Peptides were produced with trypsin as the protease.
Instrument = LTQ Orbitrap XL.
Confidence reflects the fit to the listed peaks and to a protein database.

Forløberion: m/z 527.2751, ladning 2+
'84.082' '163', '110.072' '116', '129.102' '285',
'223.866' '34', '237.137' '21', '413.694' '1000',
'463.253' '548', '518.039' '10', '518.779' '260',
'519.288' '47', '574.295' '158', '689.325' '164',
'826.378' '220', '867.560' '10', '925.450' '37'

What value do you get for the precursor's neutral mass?
The calculation (m/z − 1.00728) × 2 returns 1052.536 Da.

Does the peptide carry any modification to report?
No reportable modification.

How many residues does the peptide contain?
Its length is 9 residues.

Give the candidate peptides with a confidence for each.
KVHDEAQAR 99%

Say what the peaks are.
413.69 y7 2+
826.38 y7
689.33 y6
84.08 immonium K-NH3
574.30 y5
110.07 immonium H
925.45 y8
237.14 internal VH

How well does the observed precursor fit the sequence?
Compared with the calculated m/z (527.2754), the error amounts to -0.6 ppm.